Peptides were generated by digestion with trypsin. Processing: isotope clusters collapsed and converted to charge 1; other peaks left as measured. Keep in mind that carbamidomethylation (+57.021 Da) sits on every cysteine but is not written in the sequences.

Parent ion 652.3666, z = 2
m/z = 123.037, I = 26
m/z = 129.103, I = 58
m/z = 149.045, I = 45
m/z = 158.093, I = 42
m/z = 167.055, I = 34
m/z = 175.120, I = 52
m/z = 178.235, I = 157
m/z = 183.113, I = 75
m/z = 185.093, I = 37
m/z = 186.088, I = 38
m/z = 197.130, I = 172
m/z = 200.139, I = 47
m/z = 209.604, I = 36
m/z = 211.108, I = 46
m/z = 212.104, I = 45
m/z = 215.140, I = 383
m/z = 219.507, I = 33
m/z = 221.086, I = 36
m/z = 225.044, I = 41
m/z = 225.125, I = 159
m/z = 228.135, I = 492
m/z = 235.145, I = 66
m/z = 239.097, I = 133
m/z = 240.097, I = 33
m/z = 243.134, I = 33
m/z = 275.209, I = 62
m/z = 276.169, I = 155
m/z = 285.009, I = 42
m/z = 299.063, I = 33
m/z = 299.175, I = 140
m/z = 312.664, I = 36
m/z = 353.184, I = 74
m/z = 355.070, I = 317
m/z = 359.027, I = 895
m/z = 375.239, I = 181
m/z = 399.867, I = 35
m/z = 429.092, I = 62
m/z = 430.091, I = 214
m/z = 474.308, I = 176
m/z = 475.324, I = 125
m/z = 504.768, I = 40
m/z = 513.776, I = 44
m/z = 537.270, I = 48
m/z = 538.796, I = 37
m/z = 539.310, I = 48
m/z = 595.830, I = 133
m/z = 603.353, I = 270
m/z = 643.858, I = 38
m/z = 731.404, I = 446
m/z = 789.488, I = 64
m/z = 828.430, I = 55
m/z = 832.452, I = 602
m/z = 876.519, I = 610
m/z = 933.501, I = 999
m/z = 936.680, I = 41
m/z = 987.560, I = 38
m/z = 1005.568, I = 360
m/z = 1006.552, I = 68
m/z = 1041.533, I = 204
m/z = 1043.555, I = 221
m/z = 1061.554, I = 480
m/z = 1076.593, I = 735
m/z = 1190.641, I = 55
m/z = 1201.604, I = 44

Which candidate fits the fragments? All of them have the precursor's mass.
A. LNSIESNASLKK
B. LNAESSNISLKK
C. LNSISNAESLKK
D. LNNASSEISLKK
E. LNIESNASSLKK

Answer: B

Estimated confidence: 99%
Ion assignments: 129.103 = y1-H2O, 200.139 = a2, 211.108 = b2-NH3, 228.135 = b2, 275.209 = y2, 299.175 = b3, 475.324 = y4, 538.796 = y10^2+, 595.830 = y11^2+, 643.858 = prec-NH3^2+, 789.488 = y7, 876.519 = y8, 987.560 = y9-H2O, 1005.568 = y9, 1076.593 = y10, 1190.641 = y11